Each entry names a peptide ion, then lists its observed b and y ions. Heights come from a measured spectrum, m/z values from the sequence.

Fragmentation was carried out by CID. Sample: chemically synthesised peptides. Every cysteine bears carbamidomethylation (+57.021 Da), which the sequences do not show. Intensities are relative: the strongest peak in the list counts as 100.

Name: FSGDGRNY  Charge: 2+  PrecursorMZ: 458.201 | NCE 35
182.08 -- 51 (y1+);
235.11 -- 39 (b2+);
292.13 -- 4 (b3+);
296.12 -- 2 (y2+);
310.64 -- 21 (b6++);
312.64 -- 2 (y5++);
341.15 -- 4 (y6++);
367.66 -- 25 (b7++);
384.67 -- 4 (y7++);
407.16 -- 14 (b4+);
452.23 -- 15 (y3+);
509.25 -- 20 (y4+);
620.28 -- 6 (b6+);
624.27 -- 11 (y5+);
681.30 -- 100 (y6+);
734.32 -- 33 (b7+);
768.33 -- 23 (y7+)

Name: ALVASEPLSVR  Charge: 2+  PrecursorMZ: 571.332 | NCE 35
175.12 -- 6 (y1+);
185.13 -- 13 (b2+);
274.19 -- 6 (y2+);
284.20 -- 36 (b3+);
355.23 -- 30 (b4+);
361.22 -- 10 (y3+);
394.22 -- 2 (y7++);
429.74 -- 1 (y8++);
442.27 -- 16 (b5+);
474.30 -- 2 (y4+);
479.27 -- 100 (y9++);
535.81 -- 5 (y10++);
700.40 -- 36 (y6+);
781.45 -- 7 (b8+);
787.43 -- 85 (y7+);
858.47 -- 85 (y8+);
868.48 -- 6 (b9+);
957.54 -- 30 (y9+);
967.55 -- 5 (b10+)

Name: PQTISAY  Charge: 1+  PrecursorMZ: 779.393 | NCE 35
226.12 -- 19 (b2+);
327.17 -- 34 (b3+);
340.15 -- 8 (y3+);
440.25 -- 49 (b4+);
453.23 -- 1 (y4+);
527.28 -- 27 (b5+);
554.28 -- 24 (y5+);
598.32 -- 100 (b6+);
682.34 -- 4 (y6+)